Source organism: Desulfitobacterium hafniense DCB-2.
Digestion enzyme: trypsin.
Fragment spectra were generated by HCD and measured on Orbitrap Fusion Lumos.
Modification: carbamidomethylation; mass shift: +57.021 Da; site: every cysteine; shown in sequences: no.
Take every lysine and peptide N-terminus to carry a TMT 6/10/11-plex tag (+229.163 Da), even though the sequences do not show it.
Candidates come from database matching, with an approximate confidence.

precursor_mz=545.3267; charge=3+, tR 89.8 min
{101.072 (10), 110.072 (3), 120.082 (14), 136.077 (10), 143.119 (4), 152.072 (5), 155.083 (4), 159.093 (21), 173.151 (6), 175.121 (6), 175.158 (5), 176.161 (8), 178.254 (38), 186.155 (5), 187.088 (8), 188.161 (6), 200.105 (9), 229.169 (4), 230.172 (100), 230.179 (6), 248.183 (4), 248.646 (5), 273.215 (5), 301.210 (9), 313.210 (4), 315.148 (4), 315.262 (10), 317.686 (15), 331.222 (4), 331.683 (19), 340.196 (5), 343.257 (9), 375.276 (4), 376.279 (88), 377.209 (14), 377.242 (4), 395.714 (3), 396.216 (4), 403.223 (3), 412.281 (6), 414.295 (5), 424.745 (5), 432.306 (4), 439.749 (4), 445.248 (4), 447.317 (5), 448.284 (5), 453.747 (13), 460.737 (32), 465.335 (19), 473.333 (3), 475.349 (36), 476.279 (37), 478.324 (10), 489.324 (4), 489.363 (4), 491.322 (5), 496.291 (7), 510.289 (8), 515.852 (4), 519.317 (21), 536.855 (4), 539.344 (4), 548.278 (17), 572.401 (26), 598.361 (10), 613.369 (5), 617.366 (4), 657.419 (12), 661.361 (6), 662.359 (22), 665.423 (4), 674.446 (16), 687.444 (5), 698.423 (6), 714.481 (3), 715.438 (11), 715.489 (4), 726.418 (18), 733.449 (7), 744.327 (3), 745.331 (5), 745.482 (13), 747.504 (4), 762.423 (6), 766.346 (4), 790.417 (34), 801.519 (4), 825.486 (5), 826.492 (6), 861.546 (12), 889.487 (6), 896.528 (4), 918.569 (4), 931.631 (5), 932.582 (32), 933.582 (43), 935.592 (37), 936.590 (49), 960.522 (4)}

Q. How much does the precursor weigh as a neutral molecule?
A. 1632.958 Da = 3 × (m/z − 1.00728).

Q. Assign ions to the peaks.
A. [(376.279, "y1"), (475.349, "y2"), (674.446, "y4"), (745.482, "y5"), (377.209, "b1"), (476.279, "b2"), (662.359, "b3"), (790.417, "b4"), (889.487, "b5"), (960.522, "b6"), (657.419, "y4-NH3"), (412.281, "b2-CH4SO"), (598.361, "b3-CH4SO"), (726.418, "b4-CH4SO"), (825.486, "b5-CH4SO"), (896.528, "b6-CH4SO"), (448.284, "a2"), (762.423, "a4"), (101.072, "imm. Q"), (159.093, "imm. W"), (230.172, "whole tag")]

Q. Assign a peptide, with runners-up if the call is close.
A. M(+15.99)VWQVAQAVK
Match confidence: confident, 99%

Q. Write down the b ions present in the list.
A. b1, b2, b3, b4, b5 and b6.